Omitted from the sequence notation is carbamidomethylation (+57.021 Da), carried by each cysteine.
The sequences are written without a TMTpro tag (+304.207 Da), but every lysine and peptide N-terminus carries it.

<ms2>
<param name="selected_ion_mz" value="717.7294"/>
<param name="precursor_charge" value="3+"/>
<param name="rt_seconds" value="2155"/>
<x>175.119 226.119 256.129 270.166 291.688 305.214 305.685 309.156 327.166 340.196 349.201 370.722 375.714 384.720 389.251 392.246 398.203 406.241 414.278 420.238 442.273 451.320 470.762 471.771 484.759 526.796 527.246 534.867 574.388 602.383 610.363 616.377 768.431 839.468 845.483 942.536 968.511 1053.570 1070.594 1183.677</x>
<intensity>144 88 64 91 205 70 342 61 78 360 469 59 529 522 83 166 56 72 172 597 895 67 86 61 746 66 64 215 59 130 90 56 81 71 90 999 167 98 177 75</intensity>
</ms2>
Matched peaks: 175.12: y1, 226.12: int. QP, 256.13: int. PAS, 270.17: b2²⁺, 305.21: cleaved tag, 305.69: b3²⁺, 309.16: int. PQT-H2O, 327.17: int. PQT, 340.20: b4-H2O²⁺, 349.20: b4²⁺, 375.71: b5-H2O²⁺, 384.72: b5²⁺, 389.25: y3, 398.20: int. PASAA, 414.28: a1, 420.24: b6²⁺, 442.27: b1, 471.77: y8²⁺, 484.76: b7²⁺, 526.80: y9-H2O²⁺, 527.25: int. PASAAE, 610.36: b3, 616.38: y5, 768.43: b5, 839.47: b6, 845.48: y7, 942.54: y8, 968.51: b7, 1053.57: y9-NH3, 1070.59: y9, 1183.68: y10
Call: HPASAAEIQPQTQVTLR
Reliability: very high
Runners-up: none close
Modifications: only the fixed ones
Monoisotopic mass: 2150.1769 Da
Mass error: -4.9 ppm
Bonds covered: 13 of 16
Protein: Inactive tyrosine-protein kinase 7 (Ptk7, A0A8I6ALM9)
Position in protein: 142-158
Species: Rattus norvegicus
Precursor neutral mass: 2150.166 Da

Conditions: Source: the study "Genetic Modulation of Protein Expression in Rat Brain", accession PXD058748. Source species: Rattus norvegicus. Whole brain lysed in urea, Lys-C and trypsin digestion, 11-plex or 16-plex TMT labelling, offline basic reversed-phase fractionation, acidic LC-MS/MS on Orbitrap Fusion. The digest was prepared with trypsin. Acquisition: HCD on Orbitrap Fusion.